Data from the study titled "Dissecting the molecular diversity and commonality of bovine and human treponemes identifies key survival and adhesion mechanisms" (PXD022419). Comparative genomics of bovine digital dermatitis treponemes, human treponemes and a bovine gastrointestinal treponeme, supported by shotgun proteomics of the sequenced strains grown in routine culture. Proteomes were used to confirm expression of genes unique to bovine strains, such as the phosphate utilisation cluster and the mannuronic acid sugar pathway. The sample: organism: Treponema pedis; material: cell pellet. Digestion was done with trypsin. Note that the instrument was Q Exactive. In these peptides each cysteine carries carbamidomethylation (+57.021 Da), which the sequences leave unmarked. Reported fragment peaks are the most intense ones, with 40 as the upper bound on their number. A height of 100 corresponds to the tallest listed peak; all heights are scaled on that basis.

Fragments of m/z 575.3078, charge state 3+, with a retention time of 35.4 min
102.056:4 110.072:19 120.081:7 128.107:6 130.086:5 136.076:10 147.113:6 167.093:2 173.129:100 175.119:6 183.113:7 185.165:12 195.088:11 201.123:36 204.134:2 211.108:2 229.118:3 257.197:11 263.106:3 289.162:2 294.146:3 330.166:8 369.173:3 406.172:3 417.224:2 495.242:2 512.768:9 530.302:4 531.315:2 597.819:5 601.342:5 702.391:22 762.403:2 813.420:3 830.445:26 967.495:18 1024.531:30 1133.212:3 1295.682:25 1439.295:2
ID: SIEVTGIGHQTALQNR (confidence 99%)
Modified residues: none
Elemental formula: C72H122N24O25
Calculated monoisotopic mass: 1722.9013 Da
Error: +0.2 ppm
Matched intensity: 76%
Neutral mass: 1722.902 Da
Termini: one end was not made by the enzyme
Explained peaks: 102.056 = imm(E) | 110.072 = imm(H) | 167.093 = internal GH-CO | 173.129 = a2 | 175.119 = y1 | 183.113 = b2-H2O | 195.088 = internal GH | 201.123 = b2 | 211.108 = internal EV-H2O | 229.118 = internal EV | 289.162 = y2 | 330.166 = b3 | 417.224 = y3 | 512.768 = y9++ | 530.302 = y4 | 601.342 = y5 | 702.391 = y6 | 762.403 = y14++ | 813.420 = y7-NH3 | 830.445 = y7 | 1024.531 = y9 | 1295.682 = y12